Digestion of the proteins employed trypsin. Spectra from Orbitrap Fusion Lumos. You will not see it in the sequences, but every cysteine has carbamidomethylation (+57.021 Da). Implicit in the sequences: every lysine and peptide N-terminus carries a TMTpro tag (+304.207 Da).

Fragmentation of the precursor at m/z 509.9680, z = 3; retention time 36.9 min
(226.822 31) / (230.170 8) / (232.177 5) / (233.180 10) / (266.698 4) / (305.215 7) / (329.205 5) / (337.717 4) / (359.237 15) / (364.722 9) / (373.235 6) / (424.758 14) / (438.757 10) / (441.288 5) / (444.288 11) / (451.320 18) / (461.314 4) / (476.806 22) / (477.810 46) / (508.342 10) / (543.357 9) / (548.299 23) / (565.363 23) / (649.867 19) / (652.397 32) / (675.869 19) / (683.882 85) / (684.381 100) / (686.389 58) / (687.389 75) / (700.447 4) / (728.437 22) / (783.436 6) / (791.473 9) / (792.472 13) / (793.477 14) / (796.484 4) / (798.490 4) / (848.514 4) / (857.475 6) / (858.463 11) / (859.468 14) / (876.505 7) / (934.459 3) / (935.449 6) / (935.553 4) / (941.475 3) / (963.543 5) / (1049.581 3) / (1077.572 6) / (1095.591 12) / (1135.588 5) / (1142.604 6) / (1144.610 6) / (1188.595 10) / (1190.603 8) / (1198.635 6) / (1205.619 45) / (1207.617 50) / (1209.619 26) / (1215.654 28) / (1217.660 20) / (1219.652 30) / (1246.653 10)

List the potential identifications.
RVNAMSGGK
Est. probability: 99%
Other possibilities: none in contention

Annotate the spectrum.
305.215 is intact tag | 329.205 is b3-NH3^2 | 337.717 is b3^2 | 364.722 is b4-NH3^2 | 373.235 is b4^2 | 438.757 is b5^2 | 451.320 is y1 | 461.314 is b1 | 508.342 is y2 | 543.357 is b2-NH3 | 565.363 is y3 | 652.397 is y4 | 728.437 is b4-NH3 | 783.436 is y5 | 848.514 is a5 | 876.505 is b5 | 963.543 is b6 | 1049.581 is y8-H2O | 1077.572 is b8

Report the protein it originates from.
ATP-dependent Clp protease ATP-binding subunit ClpX (clpX, Q6MH12), residues 95 to 103.